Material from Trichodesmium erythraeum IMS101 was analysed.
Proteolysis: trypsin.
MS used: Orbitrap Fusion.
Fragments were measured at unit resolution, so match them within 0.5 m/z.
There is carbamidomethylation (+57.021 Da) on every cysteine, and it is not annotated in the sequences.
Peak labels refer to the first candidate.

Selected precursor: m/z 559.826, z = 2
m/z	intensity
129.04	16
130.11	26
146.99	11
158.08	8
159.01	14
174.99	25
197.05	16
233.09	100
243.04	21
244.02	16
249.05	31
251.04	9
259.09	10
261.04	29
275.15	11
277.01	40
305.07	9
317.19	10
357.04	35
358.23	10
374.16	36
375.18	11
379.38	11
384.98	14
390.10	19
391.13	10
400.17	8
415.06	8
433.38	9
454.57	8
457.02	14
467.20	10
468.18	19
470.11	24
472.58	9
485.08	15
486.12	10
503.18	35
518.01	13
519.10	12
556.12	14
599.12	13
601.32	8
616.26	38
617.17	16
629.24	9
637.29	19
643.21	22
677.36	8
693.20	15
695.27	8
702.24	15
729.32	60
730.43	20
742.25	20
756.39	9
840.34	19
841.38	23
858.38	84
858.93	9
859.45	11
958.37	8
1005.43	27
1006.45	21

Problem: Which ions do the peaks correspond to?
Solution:
146.99: y1 +K
374.16: y3 +NL
616.26: y5 +LE
729.32: y6 +L
858.38: y7 +E
1005.43: y8 +F
261.04: b2 +LF
390.10: b3 +E
129.04: y1-H2O
840.34: y7-H2O
233.09: a2
243.04: b2-H2O or y2-NH3
485.08: b4-H2O or y4-H2O
503.18: y4 or b4
841.38: b7-H2O or y7-NH3
375.18: y3 isotope
617.17: y5 isotope
730.43: y6 isotope
1006.45: y8 isotope

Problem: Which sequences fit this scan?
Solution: LFELLENLK
Match probability: 0.98

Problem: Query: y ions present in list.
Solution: y1, y3, y5, y6, y7 and y8.

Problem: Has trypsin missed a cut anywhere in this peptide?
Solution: None.

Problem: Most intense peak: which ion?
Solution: mz=233.09; ion=a2; description=the first 2 residues (LF), charge 1+, minus CO